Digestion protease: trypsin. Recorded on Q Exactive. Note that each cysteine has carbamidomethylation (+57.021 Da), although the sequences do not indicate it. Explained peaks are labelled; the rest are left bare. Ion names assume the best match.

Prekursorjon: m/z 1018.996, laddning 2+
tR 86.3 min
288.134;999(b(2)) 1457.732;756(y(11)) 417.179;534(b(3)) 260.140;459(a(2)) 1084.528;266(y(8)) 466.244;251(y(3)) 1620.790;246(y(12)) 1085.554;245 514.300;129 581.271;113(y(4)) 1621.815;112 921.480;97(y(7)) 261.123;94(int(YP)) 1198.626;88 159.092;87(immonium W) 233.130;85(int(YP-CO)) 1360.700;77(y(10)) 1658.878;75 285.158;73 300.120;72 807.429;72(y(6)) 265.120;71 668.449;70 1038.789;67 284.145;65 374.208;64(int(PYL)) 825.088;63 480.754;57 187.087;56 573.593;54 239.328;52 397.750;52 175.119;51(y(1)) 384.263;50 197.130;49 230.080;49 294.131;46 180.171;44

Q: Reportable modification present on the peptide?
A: No, there is none to report.

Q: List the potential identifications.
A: TWEYPYLYNLIDQYR (almost certain, 99%)

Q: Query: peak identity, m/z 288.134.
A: Peak at m/z 288.134, assigned b(2): the first 2 residues (TW), charge 1+.